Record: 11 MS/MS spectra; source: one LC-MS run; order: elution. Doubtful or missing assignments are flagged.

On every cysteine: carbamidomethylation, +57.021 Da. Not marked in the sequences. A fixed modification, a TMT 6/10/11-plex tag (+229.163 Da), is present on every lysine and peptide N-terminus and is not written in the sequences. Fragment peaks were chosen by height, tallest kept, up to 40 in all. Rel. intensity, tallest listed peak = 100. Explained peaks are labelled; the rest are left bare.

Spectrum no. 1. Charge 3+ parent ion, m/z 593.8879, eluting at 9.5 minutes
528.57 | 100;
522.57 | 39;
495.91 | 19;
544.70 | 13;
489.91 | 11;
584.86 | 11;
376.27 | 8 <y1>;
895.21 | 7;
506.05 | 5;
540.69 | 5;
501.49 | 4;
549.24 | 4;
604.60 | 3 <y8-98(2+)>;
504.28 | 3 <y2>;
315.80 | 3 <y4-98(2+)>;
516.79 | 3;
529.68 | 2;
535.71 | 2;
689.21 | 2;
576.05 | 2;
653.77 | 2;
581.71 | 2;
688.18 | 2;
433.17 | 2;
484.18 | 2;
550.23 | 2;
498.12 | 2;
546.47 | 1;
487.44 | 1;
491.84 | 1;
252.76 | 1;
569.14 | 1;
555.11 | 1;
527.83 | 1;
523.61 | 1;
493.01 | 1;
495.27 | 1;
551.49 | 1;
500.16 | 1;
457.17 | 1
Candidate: EDS[Phospho]ES[Phospho]DGS[Phospho]QK
Confidence: 65%
Close rivals: none in contention
Neutral mass: 1778.642 Da

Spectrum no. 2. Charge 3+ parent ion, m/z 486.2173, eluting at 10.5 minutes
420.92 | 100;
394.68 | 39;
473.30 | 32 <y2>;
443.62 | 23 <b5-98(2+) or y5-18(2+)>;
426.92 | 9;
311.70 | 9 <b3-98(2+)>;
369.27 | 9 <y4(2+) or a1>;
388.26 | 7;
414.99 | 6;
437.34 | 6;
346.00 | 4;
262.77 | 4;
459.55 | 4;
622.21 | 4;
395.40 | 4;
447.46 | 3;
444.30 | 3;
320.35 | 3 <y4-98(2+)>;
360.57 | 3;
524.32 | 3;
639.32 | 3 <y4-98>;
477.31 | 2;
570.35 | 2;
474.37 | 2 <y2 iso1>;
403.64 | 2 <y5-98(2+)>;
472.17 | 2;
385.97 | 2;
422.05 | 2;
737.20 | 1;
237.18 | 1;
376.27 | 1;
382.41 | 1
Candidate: S[Phospho]RS[Phospho]PS[Phospho]PK
Confidence: 99%
Close rivals: none in contention
Theoretical neutral mass: 1455.6331 Da
Precursor mass error: -2.1 ppm
Bond coverage: 1 of 6
Neutral mass: 1455.630 Da
Residues whose order the peaks leave open: S1-S5, P6-K7

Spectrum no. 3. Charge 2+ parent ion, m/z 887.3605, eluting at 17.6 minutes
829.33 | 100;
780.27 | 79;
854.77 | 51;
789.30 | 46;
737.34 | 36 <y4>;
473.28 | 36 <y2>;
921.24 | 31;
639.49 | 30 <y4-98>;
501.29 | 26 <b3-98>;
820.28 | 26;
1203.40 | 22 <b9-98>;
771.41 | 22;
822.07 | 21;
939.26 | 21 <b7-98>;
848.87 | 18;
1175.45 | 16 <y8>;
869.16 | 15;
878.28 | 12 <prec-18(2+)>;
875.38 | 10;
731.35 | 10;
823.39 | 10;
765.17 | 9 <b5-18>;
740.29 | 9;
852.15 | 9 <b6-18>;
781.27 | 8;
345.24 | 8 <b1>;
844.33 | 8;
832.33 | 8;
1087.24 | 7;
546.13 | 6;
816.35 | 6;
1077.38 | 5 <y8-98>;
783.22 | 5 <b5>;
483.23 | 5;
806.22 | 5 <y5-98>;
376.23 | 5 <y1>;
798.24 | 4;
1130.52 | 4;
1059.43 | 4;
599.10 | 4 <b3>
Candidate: DSS[Phospho]PSSS[Phospho]PS[Phospho]PK
Confidence: 75%
Close rivals: DS[Phospho]SPSSS[Phospho]PS[Phospho]PK (10%); DSS[Phospho]PSS[Phospho]SPS[Phospho]PK (5%)
Too few site-determining ions to place the modification firmly.
Neutral mass: 1772.706 Da

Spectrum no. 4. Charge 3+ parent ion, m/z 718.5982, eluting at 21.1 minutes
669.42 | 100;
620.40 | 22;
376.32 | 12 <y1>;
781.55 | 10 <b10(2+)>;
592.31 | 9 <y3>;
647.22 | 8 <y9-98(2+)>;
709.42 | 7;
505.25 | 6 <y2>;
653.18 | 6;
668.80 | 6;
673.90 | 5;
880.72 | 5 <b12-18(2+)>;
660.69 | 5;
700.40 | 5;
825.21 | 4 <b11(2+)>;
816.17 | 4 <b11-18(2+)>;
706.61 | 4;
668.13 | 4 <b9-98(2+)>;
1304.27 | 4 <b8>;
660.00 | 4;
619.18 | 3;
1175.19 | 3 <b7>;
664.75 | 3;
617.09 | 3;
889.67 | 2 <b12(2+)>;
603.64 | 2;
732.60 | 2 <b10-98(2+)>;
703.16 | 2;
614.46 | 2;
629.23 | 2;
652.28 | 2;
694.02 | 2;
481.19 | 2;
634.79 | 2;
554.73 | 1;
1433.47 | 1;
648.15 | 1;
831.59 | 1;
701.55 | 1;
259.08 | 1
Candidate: AES[Phospho]S[Phospho]S[Phospho]DEEEESEK
Confidence: 85%
Close rivals: none in contention
Theoretical neutral mass: 2152.7781 Da
Precursor mass error: -2.5 ppm
Bond coverage: 5 of 12
Neutral mass: 2152.773 Da
Residues whose order the peaks leave open: A1-E7

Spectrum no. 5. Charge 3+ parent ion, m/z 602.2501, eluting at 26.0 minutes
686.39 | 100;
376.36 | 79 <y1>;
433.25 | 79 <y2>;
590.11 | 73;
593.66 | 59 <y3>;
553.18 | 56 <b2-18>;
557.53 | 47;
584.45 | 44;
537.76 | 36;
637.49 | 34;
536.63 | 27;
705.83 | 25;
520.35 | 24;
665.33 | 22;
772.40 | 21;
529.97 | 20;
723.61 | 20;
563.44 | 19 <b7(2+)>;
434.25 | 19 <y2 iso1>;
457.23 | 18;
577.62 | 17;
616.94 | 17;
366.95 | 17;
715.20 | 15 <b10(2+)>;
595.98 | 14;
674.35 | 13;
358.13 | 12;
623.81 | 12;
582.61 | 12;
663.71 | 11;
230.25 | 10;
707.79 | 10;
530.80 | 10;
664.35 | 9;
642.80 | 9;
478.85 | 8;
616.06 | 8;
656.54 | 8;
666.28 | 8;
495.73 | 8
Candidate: T[Phospho]CSSCGYSCGK
Confidence: 15%
Close rivals: SGYHDDS[Phospho]DEDLLE picked at isotope +1 (10%)
Neutral mass: 1803.728 Da

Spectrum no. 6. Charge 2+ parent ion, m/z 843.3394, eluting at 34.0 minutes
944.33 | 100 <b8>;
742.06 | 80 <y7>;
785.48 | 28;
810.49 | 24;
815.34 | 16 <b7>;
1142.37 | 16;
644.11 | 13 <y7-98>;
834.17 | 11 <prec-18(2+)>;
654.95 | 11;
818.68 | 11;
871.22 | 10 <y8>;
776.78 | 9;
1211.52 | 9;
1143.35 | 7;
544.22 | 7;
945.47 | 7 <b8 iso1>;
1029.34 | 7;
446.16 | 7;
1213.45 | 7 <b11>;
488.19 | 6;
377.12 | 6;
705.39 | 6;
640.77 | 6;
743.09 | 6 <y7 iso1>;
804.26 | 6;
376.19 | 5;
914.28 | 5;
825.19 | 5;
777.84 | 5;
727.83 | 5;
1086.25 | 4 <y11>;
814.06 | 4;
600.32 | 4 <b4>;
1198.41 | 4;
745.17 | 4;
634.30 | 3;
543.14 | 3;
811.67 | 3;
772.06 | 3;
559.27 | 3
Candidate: AGLESGAEPGDGDS[Phospho]D
Confidence: 85%
Close rivals: none in contention
Theoretical neutral mass: 1684.6668 Da
Precursor mass error: -1.5 ppm
Bond coverage: 4 of 14
Neutral mass: 1684.664 Da
Termini: one end was not made by the enzyme
Residues whose order the peaks leave open: A1-E4, S5-A7, P9-D11, G12-D15

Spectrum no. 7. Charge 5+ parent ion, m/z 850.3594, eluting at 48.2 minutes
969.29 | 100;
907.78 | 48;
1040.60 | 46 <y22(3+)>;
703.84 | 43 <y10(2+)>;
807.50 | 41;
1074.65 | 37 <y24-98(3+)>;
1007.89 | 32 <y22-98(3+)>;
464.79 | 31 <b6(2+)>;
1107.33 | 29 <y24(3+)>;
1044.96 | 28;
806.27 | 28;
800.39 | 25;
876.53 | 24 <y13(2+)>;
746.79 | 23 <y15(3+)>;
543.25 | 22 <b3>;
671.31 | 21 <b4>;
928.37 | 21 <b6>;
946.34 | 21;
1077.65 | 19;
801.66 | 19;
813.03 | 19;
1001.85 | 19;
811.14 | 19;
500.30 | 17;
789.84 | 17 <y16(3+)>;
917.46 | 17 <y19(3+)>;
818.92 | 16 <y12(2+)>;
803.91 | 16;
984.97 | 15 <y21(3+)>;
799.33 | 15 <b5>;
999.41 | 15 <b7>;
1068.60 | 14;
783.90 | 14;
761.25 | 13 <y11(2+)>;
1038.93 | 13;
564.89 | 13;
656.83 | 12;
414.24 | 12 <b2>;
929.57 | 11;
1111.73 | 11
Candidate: ALEQQEAES[Phospho]DSS[Phospho]DTEEKDDDDDDEEDVGKR picked at isotope +1
Confidence: 40%
Close rivals: ALEQQEAES[Phospho]DS[Phospho]SDTEEKDDDDDDEEDVGKR picked at isotope +1 (30%); ALEQQEAES[Phospho]DSSDT[Phospho]EEKDDDDDDEEDVGKR picked at isotope +1 (15%); ALEQQEAESDS[Phospho]S[Phospho]DTEEKDDDDDDEEDVGKR picked at isotope +1 (5%)
Too few site-determining ions to place the modification firmly.
Neutral mass: 4246.761 Da (M+1 peak)

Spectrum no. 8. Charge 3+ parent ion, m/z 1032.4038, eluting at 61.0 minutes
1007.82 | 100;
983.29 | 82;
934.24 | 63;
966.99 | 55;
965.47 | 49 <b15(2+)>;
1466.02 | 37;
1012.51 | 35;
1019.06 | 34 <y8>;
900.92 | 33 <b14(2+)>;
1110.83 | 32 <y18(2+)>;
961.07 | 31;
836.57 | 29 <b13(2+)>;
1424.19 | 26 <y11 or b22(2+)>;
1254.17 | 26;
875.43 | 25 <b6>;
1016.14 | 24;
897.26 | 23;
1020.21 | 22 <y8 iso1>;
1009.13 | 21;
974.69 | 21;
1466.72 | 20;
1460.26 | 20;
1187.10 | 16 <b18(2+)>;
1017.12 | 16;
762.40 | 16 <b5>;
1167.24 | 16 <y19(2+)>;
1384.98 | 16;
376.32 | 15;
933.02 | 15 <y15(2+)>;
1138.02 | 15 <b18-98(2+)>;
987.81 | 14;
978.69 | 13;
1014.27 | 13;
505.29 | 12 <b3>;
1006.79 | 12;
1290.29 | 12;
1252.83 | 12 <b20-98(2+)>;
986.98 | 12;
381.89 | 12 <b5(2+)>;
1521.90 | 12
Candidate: M[Oxidation]AGQEIPEEGREVEEFS[Phospho]EDDDEDD
Confidence: 90%
Close rivals: none in contention
Theoretical neutral mass: 3094.1961 Da
Precursor mass error: -2.1 ppm
Bond coverage: 9 of 23
Neutral mass: 3094.190 Da
Termini: one end was not made by the enzyme
Residues whose order the peaks leave open: M1-G3, Q4-E5, P7-E9, G10-V13, S17-E18, D19-D24

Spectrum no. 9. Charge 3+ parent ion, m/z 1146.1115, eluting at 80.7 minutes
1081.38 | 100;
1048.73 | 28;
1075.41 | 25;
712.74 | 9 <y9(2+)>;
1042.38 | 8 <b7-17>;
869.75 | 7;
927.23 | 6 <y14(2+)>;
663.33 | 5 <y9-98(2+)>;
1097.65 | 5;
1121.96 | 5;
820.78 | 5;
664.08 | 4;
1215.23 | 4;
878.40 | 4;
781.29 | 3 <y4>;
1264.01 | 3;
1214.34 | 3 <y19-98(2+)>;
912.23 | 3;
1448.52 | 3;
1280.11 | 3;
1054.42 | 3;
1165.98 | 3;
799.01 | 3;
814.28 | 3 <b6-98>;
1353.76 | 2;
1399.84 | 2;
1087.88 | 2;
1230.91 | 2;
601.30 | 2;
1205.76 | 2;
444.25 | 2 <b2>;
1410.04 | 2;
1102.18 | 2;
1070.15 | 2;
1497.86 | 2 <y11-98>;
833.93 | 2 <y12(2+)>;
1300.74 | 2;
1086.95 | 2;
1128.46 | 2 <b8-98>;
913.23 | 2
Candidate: VDS[Phospho]EGDFS[Phospho]ENDDAAGDFRS[Phospho]GDEEFK
Confidence: 85%
Close rivals: none in contention
Theoretical neutral mass: 3435.3148 Da
Precursor mass error: -0.6 ppm
Bond coverage: 5 of 24
Neutral mass: 3435.313 Da
Residues whose order the peaks leave open: V1-D2, S3-D11, D12-A13, A14-D16, F17-D21, E22-K25

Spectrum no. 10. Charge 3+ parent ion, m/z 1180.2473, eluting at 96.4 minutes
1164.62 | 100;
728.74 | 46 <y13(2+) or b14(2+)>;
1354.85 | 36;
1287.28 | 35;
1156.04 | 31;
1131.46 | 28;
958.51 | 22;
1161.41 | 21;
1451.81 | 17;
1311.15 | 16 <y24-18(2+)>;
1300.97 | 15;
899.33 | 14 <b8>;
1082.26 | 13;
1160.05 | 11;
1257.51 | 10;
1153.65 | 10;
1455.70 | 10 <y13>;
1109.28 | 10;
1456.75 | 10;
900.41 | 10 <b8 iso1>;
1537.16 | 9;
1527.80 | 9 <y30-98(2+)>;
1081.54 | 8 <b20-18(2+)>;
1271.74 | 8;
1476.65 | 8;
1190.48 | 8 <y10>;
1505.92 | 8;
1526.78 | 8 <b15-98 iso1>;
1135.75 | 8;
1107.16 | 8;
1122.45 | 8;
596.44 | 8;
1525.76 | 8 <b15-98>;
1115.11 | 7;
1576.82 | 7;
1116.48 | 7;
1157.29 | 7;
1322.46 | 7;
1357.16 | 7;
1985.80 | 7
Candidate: VGGTNLGAPGAFGQS[Phospho]PFSQPPAPPHQNTFPPR picked at isotope +1
Confidence: 50%
Close rivals: VGGTNLGAPGAFGQSPFS[Phospho]QPPAPPHQNTFPPR picked at isotope +1 (30%)
Too few site-determining ions to place the modification firmly.
Neutral mass: 3537.720 Da (M+1 peak)

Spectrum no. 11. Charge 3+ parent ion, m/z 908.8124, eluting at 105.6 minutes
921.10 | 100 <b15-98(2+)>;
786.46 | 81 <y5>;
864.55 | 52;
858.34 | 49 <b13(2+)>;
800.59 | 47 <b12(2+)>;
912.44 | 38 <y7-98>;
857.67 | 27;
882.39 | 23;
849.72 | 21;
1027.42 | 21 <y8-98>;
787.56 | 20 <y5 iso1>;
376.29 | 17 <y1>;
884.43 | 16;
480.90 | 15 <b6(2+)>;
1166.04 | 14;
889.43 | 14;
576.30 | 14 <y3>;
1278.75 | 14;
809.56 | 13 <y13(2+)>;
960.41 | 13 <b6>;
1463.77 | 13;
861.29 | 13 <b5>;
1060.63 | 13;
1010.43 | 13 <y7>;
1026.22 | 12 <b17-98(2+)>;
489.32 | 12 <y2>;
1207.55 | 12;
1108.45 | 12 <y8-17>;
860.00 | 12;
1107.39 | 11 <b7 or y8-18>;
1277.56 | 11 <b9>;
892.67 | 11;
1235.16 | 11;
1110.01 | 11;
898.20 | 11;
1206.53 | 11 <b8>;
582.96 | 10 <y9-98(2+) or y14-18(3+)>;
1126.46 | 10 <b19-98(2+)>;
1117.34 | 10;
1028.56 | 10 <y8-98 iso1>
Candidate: FIQENVFVAANHN[Deamidated]GS[Phospho]PLSIK
Confidence: 85%
Close rivals: none in contention
Theoretical neutral mass: 2723.4090 Da
Precursor mass error: +2.4 ppm
Bond coverage: 11 of 19
Neutral mass: 2723.415 Da
Residues whose order the peaks leave open: F1-N5, A10-H12, G14-S15, P16-L17

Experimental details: Source species: Homo sapiens. Conditions of this sample: strain: HEK293T; material: cells; extract: phosphopeptide enrichment (Fe-NTA); fraction: 1. Proteins were proteolysed with trypsin. How were the spectra acquired? On Orbitrap Fusion Lumos, using CID. MS2 resolution: low (0.5 m/z tolerance).